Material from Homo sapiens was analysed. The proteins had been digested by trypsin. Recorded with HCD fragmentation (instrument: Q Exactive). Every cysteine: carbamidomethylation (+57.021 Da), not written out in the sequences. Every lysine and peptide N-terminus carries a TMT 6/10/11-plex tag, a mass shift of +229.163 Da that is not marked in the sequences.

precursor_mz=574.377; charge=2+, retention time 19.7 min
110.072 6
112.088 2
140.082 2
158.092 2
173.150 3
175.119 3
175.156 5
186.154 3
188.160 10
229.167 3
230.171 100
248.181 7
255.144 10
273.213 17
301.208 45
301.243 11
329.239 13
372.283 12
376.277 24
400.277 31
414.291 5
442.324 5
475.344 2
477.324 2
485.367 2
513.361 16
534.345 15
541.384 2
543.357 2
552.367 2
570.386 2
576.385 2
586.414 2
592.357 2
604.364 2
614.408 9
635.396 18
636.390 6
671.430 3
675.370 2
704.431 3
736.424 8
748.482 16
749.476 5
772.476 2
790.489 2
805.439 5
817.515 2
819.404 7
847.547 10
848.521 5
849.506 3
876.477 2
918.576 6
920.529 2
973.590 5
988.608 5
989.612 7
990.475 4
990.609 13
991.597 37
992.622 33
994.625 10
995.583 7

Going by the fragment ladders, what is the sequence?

With a charge of 2+, the precursor at m/z 574.377 amounts to 1146.739 Da as a neutral molecule.

y series, C-terminal end first, starting from the mass of water plus a proton (19.018):
y1 376.277: +357.259 = K(+229.16)
y2 477.324: +101.047 = T
y3 534.345: +57.021 = G
y4 635.396: +101.051 = T
y5 748.482: +113.086 = L/I
y6 847.547: +99.065 = V
Intact peptide (MH+) less the final y ion: 300.20 = A with the terminal +229.16

b series, reading in from the N-terminus, initial value a proton (1.007):
b1 301.208: +300.201 = A with the terminal +229.16
b2 400.277: +99.069 = V
b3 513.361: +113.084 = L/I
b4 614.408: +101.047 = T
b5 671.430: +57.022 = G
b6 772.476: +101.046 = T
Last b -> MH+ - H2O (whole peptide): 357.26 = K(+229.16)

The peptide assignment is AVLTGTK, for which the calculated mass is 1146.738 Da. The ladders do not distinguish L from I.

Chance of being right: 99%
Assigned peaks: 376.277 y1; 477.324 y2; 534.345 y3; 635.396 y4; 748.482 y5; 847.547 y6; 301.208 b1; 400.277 b2; 513.361 b3; 614.408 b4; 671.430 b5; 772.476 b6; 273.213 a1; 372.283 a2; 485.367 a3; 586.414 a4; 230.171 tag ion